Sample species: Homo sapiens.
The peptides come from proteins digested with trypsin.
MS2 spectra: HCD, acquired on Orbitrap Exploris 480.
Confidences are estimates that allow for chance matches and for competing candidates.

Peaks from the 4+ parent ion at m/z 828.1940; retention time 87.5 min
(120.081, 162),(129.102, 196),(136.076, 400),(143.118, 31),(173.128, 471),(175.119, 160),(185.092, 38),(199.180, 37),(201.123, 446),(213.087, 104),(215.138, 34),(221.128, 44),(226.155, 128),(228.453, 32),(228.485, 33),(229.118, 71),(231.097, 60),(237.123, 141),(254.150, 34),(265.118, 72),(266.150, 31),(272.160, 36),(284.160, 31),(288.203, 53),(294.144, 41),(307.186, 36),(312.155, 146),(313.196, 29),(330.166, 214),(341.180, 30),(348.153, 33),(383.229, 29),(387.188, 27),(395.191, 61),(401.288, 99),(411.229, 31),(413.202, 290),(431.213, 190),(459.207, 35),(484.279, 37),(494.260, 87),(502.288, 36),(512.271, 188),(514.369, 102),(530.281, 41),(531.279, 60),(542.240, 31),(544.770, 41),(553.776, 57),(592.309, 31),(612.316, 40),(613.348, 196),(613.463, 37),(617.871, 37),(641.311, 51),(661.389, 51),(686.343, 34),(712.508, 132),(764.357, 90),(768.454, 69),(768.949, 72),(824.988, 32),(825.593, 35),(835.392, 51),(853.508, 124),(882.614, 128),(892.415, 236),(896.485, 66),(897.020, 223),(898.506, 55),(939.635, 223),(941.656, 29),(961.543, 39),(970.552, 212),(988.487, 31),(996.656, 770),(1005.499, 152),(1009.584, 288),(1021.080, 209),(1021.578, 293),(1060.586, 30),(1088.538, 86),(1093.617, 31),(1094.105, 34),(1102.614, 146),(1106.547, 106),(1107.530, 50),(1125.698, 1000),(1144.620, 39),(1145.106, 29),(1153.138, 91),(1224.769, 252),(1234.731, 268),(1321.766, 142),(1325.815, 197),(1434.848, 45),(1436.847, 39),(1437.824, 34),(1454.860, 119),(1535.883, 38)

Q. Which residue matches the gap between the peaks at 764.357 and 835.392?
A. Gap of 71.035 observed, consistent with residue mass 71.037 for alanine (A).

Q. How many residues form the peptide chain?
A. The peptide is 30 residues long.

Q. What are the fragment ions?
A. b2-18^2+ 120.08 | imm. Y 136.08 | y1 175.12 | internal-GLT-18 254.15 | internal-GLT 272.16 | y5^2+ 307.19 | b4-18 411.23 | b11-18^2+ 544.77 | b11^2+ 553.78 | b5 592.31 | y10^2+ 617.87 | y11^2+ 661.39 | b7 764.36 | y13^2+ 768.45 | y13^2+ isotope 768.95 | y14^2+ 824.99 | b8 835.39 | y15^2+ 853.51 | b9 892.42 | y16^2+ 897.02 | y17-18^2+ 961.54 | y17^2+ 970.55 | b10-17 988.49 | b10 1005.50 | y8 1009.58 | y18^2+ 1021.08 | y18^2+ isotope 1021.58 | b11-18 1088.54 | y19-18^2+ 1093.62 | y19-17^2+ 1094.11 | y19^2+ 1102.61 | b11 1106.55 | y20-17^2+ 1144.62 | y20^2+ 1153.14 | y10 1234.73 | y11 1321.77 | y12 1434.85 | y13 1535.88

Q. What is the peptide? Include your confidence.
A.
* KQATYGDAGLTYTFSGLTLSPKPWIPVLER (0.99)
Further peaks fit a co-eluting peptide: TVETVEGGGLVVILLR (2+, m/z 827.99): b2 201.12 | y2 288.20 | b3 330.17 | y3 401.29 | b4 431.21 | y4 514.37 | b5 530.28 | y6 712.51 | y7 825.59 | y8 882.61 | y9 939.64 | y10 996.66 | y11 1125.70 | y12 1224.77 | y13 1325.82 | y14 1454.86